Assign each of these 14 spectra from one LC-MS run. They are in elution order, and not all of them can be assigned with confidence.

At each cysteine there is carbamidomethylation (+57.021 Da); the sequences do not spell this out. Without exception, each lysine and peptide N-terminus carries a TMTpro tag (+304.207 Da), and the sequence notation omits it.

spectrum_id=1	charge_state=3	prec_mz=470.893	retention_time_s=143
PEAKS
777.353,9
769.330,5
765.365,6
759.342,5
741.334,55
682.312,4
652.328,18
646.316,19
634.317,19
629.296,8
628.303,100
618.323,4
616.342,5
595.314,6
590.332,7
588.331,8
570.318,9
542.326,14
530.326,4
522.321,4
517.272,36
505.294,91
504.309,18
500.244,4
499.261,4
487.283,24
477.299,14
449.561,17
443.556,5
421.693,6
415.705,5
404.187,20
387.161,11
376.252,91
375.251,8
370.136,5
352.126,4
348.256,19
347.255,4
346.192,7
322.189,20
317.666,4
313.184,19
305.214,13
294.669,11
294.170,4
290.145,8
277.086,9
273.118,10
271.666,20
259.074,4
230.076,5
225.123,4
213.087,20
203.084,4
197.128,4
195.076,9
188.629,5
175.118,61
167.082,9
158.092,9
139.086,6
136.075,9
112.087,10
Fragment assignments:
175.118	y1
290.145	y2
404.187	y3
517.272	y4
646.316	y5
777.353	y6
376.252	b1
487.283	b2
634.317	b3
765.365	b4
158.092	y1-NH3
273.118	y2-NH3
387.161	y3-NH3
499.261	y4-H2O
500.244	y4-NH3
628.303	y5-H2O
759.342	y6-H2O
570.318	b3-CH4SO
348.256	a1
449.561	precursor-CH4SO+++
230.076	int(ND)
259.074	int(E[-18.0106]M[+15.9949])
112.087	immonium R-NH3
305.214	intact tag
Ranking:
* AE[-18.0106]M[+15.9949]MELNDR - 0.90
Modified residues: dehydration on E2 and oxidation on M3 | Cleavages seen: 8 of 8 | Order taken from the database: none

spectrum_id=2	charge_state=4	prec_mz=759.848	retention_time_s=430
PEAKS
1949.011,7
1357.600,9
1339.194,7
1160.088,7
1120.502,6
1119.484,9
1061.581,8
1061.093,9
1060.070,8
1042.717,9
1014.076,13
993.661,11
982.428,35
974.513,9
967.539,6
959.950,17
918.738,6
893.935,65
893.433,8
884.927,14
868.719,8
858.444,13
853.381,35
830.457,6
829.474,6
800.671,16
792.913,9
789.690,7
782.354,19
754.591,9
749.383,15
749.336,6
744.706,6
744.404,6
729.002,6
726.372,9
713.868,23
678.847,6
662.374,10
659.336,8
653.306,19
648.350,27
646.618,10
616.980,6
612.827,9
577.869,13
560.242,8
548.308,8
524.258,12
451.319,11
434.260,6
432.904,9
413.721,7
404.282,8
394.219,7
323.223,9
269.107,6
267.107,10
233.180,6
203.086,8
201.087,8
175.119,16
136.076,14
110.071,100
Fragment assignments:
175.119	y1
524.258	y3
653.306	y4
782.354	y5
853.381	y6
982.428	y7
1119.484	y8
560.242	y8++
434.260	b1
548.308	b6++
612.827	b7++
648.350	b8++
713.868	b9++
749.383	b10++
792.913	b11++
893.935	b13++
884.927	b13-H2O++
201.087	int(EA)
203.086	int(AM)
267.107	int(HE)
269.107	int(MH)
110.071	immonium H
136.076	immonium Y
Ranking:
* EIRTQYEAMASSN[+0.9840]MHEAEEWYR - 0.95
Modified residues: deamidation on N13 | Cleavages seen: 15 of 21 | Order taken from the database: I2-Y6, S12-N13, W20-Y21

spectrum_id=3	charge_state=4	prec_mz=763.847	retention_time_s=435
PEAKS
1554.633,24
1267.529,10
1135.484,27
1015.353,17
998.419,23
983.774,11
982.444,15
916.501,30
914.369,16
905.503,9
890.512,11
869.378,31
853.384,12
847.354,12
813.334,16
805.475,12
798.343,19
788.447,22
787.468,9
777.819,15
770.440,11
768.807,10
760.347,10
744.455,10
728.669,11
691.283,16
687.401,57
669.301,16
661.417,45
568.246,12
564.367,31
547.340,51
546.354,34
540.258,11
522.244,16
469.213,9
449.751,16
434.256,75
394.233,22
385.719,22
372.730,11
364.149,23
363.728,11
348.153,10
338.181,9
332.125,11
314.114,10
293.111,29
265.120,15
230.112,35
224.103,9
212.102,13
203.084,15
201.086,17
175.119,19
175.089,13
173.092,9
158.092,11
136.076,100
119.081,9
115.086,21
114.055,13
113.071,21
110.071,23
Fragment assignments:
175.119	y1
338.181	y2
540.258	y3
669.301	y4
798.343	y5
869.378	y6
998.419	y7
1135.484	y8
568.246	y8++
1554.633	y12
777.819	y12++
813.334	y13++
914.369	y15++
434.256	b1
547.340	b2
158.092	y1-NH3
522.244	y3-H2O
768.807	y12-H2O++
787.468	b4-NH3
394.233	b4-NH3++
173.092	int(EA-CO)
175.089	int(AM-CO)
201.086	int(EA)
203.084	int(AM)
212.102	int(TQ-H2O)
230.112	int(TQ)
265.120	int(YE-CO)
293.111	int(YE)
314.114	int(EW[+15.9949]-H2O)
332.125	int(EW[+15.9949])
364.149	int(YEA)
110.071	immonium H
136.076	immonium Y
Ranking:
* EIRTQYEAMASSNMHEAEEW[+15.9949]YR with an M+1 precursor - 0.65

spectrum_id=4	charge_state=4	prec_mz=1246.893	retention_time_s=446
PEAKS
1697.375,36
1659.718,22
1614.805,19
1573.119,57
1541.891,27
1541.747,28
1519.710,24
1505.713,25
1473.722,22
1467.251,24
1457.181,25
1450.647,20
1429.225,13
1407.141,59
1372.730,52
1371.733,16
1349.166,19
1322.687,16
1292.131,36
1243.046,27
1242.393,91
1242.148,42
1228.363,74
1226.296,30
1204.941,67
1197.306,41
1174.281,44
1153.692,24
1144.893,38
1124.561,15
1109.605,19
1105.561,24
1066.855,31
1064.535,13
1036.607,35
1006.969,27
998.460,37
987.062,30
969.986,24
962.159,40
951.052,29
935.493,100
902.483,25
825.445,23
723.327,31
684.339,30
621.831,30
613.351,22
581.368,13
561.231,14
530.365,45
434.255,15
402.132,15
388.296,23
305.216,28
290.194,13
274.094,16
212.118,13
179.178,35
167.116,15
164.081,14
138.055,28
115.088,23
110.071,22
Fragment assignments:
935.493	y5
1064.535	y6
1371.733	y9
951.052	y11++
1322.687	y18++
434.255	b1
1505.713	b21++
1372.730	y9 isotope
Ranking:
* ETQTPVM[+15.9949]AQPKEDEEEDDDVVAPKPPIEPEEEK with an M+3 precursor - 0.50

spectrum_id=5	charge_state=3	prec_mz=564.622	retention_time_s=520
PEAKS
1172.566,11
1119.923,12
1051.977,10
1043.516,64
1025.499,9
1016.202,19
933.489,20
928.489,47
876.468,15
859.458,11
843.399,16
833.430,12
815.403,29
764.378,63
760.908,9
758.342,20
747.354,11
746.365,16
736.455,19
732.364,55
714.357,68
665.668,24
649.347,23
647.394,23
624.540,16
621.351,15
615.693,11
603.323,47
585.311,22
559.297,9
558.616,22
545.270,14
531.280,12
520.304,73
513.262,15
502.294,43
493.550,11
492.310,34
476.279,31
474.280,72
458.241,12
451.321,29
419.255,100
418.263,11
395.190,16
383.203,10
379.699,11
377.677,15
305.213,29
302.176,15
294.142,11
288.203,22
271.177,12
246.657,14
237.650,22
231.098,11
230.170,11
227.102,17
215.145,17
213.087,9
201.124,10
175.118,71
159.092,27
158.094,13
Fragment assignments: nothing assigned
Ranking: unassigned

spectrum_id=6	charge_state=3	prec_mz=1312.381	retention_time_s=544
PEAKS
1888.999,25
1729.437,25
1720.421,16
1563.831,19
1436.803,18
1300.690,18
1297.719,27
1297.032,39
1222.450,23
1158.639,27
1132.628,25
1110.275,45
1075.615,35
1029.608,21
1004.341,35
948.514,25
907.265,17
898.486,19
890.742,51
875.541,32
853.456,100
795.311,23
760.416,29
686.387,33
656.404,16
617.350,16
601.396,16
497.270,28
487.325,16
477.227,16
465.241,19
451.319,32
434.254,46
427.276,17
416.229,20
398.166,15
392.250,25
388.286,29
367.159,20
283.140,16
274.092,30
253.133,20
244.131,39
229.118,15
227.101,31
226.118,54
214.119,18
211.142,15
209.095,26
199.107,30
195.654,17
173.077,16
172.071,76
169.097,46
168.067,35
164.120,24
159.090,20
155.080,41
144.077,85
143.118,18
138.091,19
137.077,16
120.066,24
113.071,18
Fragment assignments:
451.319	y1
434.254	b1
760.416	b4
1029.608	b7
1158.639	b8
1563.831	b22++
Ranking:
* EPTQAVVEEQVLDKEEPLPEEQRQ[+0.9840]AK with an M+2 precursor - 0.15
* EPTQAVVEEQVLDKEEPLPEEQ[+0.9840]RQAK with an M+2 precursor - 0.15
* EPTQAVVEEQVLDKEEPLPEEQRQAK with an M+3 precursor - 0.15
* EPTQAVVEEQ[+0.9840]VLDKEEPLPEEQRQAK with an M+2 precursor - 0.15
Either deamidation, or the instrument picked a heavier isotope.

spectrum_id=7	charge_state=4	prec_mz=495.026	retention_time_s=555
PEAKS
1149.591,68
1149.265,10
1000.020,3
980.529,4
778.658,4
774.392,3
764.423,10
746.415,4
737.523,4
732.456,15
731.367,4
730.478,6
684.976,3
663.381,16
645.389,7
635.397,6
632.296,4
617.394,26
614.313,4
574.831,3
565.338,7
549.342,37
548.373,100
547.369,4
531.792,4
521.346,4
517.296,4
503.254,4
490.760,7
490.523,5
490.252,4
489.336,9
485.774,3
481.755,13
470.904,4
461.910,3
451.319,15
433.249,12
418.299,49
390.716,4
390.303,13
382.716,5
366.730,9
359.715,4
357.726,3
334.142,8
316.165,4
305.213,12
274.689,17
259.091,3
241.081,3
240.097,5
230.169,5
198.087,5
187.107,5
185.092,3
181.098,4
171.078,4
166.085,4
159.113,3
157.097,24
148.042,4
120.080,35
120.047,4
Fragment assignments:
451.319	y1
548.373	y2
274.689	y2++
635.397	y3
732.456	y4
366.730	y4++
418.299	b1
549.342	b2
663.381	b3
764.423	b4
617.394	y3-H2O
357.726	y4-H2O++
746.415	b4-H2O
980.529	b6-H2O
390.303	a1
521.346	a2
490.523	precursor-NH3++++
157.097	int(PS-CO)
159.113	int(SV-CO)
185.092	int(PS)
187.107	int(SV)
334.142	int(SVM[+15.9949])
120.080	immonium F
305.213	intact tag
Ranking:
* IMNTFSVM[+15.9949]PSPK with an M+1 precursor - 0.99
Modified residues: oxidation on M8 | Cleavages seen: 8 of 11 | Order taken from the database: F5-M8

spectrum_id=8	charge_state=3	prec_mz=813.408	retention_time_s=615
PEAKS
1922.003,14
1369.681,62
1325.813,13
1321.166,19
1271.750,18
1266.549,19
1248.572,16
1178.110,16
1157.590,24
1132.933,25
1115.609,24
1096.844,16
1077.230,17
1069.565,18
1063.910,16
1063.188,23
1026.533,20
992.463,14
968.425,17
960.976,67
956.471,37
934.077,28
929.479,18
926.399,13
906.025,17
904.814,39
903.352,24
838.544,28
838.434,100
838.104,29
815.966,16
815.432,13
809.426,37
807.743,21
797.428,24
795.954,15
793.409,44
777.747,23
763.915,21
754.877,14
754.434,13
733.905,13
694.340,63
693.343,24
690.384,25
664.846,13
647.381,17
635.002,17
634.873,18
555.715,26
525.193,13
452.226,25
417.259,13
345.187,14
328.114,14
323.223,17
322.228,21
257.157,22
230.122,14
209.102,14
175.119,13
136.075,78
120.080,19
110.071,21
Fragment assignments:
175.119	y1
815.432	y7
929.479	y8
1157.590	y10
1369.681	y12
694.340	b3
793.409	b4
956.471	b5
1069.565	b6
797.428	y7-H2O
328.114	int(PDN[+0.9840])
136.075	immonium Y
Ranking:
* MEEVYLPDN[+0.9840]INEGQVQVR - 0.75
* MEEVYLPDNIN[+0.9840]EGQVQVR - 0.10
Localization is not certain.

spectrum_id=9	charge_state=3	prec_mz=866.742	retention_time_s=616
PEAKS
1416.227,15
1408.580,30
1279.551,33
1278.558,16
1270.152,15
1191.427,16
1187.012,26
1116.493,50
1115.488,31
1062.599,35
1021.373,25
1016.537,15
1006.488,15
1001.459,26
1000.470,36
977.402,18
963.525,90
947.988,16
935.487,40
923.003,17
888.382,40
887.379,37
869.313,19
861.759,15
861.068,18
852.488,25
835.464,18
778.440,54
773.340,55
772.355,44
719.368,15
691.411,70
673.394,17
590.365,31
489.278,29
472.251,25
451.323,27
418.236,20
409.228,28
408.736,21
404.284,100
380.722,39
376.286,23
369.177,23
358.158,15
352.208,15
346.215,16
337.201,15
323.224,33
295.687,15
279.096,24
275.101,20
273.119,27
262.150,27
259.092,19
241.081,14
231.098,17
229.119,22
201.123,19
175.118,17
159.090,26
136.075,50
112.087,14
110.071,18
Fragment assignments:
175.118	y1
262.150	y2
489.278	y4
772.355	y7
887.379	y8
1000.470	y9
1115.488	y10
1278.558	y11
404.284	b1
590.365	b2
691.411	b3
778.440	b4
835.464	b5
963.525	b6
1062.599	b7
472.251	y4-NH3
673.394	b3-H2O
376.286	a1
861.068	precursor-NH3+++
201.123	int(VE-CO)
229.119	int(VE)
231.098	int(EE-CO)
241.081	int(EE-H2O)
259.092	int(EE)
273.119	int(SGQ)
279.096	int(YD)
112.087	immonium R-NH3
136.075	immonium Y
159.090	immonium W
888.382	y8 isotope
Ranking:
* VWTSGQVEEYDLDAD[-18.0106]DINSR - 0.45
* VWTSGQVEEYDLDADD[-18.0106]INSR - 0.45
Localization is not certain.

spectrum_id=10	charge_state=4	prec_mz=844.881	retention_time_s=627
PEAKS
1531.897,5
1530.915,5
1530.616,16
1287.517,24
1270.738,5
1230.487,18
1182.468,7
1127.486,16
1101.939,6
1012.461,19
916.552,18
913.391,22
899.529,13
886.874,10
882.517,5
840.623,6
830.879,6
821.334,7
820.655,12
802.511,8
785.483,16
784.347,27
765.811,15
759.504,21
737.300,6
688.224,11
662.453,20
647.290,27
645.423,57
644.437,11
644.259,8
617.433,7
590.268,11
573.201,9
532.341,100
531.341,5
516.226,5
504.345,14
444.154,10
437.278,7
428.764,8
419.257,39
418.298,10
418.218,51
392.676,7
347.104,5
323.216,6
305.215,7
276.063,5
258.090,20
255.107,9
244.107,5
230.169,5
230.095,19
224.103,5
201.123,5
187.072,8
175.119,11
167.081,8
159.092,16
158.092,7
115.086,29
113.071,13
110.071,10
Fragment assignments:
175.119	y1
418.218	y3
590.268	y5
647.290	y6
784.347	y7
392.676	y7++
913.391	y8
1012.461	y9
1127.486	y10
1287.517	y11
644.259	y11++
737.300	y12++
1530.616	y13
765.811	y13++
886.874	y15++
1101.939	y19++
1230.487	y21++
820.655	y21+++
419.257	b1
532.341	b2
645.423	b3
916.552	b5
158.092	y1-NH3
821.334	y14-H2O++
899.529	b5-NH3
504.345	a2
617.433	a3
187.072	int(GE)
230.095	int(PC-CO)
244.107	int(GW)
258.090	int(PC)
276.063	int(CD)
347.104	int(CGE)
444.154	int(PCGE)
573.201	int(PCGEE)
688.224	int(PCGEED)
110.071	immonium H
159.092	immonium W
305.215	intact tag
Ranking:
* NLLRN[+0.9840]PCGEEDLEGWCDVEHGGDGWR with an M+1 precursor - 0.90
Modified residues: deamidation on N5 | Cleavages seen: 17 of 25 | Order taken from the database: R4-N5, P6-C7, G8-D11, L12-E13, G22-D23, G24-W25

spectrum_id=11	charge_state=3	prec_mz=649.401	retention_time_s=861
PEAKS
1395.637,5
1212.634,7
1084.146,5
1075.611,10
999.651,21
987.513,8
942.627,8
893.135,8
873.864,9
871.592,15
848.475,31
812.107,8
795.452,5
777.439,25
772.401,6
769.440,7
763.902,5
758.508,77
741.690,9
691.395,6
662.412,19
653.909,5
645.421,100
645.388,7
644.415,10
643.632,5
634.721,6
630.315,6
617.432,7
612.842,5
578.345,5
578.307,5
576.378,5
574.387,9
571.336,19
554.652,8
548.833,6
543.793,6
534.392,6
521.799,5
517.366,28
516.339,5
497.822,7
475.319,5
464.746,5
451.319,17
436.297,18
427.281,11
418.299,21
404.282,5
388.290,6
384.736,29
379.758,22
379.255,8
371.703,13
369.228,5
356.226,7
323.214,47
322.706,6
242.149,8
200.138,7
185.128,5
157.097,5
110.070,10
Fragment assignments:
451.319	y1
662.412	y3
777.439	y4
848.475	y5
1075.611	y8
418.299	b1
517.366	b2
645.421	b3
758.508	b4
871.592	b5
942.627	b6
999.651	b7
516.339	y2-H2O
645.388	y3-NH3
322.706	y3-H2O++
617.432	a3
157.097	int(GV)
185.128	int(LA)
242.149	int(QL)
Ranking:
* IVQLLAGVADQT[-18.0106]K - 0.90
Modified residues: dehydration on T12 | Cleavages seen: 11 of 12 | Order taken from the database: Q11-T12

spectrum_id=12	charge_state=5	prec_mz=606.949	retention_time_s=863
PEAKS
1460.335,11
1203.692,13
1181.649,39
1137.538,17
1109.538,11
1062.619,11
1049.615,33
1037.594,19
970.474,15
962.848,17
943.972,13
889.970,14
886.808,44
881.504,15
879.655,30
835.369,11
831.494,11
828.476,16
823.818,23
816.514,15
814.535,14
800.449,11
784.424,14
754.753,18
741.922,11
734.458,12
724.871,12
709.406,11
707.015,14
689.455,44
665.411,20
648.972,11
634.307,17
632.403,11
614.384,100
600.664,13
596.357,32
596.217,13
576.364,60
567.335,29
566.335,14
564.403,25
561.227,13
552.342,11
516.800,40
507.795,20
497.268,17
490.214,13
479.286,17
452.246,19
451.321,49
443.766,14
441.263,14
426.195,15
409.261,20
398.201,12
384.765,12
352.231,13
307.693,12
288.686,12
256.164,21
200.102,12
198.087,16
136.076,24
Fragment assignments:
451.321	y1
614.384	y2
307.693	y2++
741.922	y11++
576.364	b3
689.455	b4
256.164	int(GVV)
136.076	immonium Y
Ranking:
* ISALQSAGVVVSMSPAQLGTTIYK with an M+1 precursor - 0.60

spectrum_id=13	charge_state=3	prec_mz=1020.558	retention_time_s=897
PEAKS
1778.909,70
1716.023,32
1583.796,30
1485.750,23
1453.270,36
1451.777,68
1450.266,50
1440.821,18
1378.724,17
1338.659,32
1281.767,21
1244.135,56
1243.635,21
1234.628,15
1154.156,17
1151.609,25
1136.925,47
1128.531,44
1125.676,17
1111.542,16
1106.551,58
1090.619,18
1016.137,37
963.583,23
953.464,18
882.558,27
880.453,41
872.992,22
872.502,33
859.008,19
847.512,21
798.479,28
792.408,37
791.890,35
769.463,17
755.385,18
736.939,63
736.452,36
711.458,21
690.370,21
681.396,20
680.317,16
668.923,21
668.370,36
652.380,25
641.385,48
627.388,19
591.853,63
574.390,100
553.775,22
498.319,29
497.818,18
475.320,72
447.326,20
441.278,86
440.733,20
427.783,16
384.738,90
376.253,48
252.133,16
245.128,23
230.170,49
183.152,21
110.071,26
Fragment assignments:
668.370	y3
880.453	y5
440.733	y5++
1128.531	y7
1338.659	y9
1485.750	y10
791.890	y11++
1778.909	y13
1243.635	y20++
376.253	b1
475.320	b2
574.390	b3
711.458	b4
384.738	b5++
441.278	b6++
497.818	b7++
1125.676	b8
591.853	b9++
1281.767	b10
641.385	b10++
1090.619	b18++
1234.628	y20-H2O++
447.326	a2
245.128	int(PF)
110.071	immonium H
1244.135	y20++ isotope
Ranking:
* AVVHGILMGVPVPFPIPEPDGCK and a sodium ion in place of a proton (+21.982 Da), position not fixed by the fragments - 0.90

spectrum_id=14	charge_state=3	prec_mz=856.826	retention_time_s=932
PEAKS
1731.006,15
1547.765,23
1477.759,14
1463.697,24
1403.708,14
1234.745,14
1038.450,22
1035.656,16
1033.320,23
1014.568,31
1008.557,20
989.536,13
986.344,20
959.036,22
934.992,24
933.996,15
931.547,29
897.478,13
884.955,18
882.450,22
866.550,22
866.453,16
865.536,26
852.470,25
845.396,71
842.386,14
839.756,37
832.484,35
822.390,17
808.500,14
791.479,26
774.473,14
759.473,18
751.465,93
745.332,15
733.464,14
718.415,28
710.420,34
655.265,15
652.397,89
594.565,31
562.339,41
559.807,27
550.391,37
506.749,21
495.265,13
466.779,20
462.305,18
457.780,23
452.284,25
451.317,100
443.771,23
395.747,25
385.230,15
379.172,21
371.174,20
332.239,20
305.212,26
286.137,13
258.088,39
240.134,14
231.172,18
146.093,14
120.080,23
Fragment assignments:
451.317	y1
550.391	y2
332.239	y3++
865.536	y5
1035.656	y7
959.036	y15++
452.284	b1
652.397	b3
751.465	b4
1008.557	b6
852.470	y13-NH3++
733.464	b4-H2O
371.174	int(PCI)
120.080	immonium F
305.212	intact tag
Ranking:
* FLSVPCILGQNGISDLVK - 0.99
Modified residues: only the fixed ones | Cleavages seen: 9 of 17 | Order taken from the database: L2-S3, P5-C6, I7-N11, G12-I13, S14-D15

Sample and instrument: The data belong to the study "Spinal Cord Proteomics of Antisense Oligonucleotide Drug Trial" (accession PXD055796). Sample organism: Homo sapiens. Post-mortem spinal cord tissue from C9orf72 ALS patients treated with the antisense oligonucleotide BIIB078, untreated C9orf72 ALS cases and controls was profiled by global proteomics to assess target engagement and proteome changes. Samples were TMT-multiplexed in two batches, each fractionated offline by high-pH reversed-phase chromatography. Sample conditions: run type: fraction series; material: spinal cord tissue; extract: high-pH reversed-phase peptide fraction; fraction: 43. Protease for the digest: trypsin. Acquired on Orbitrap Astral with HCD.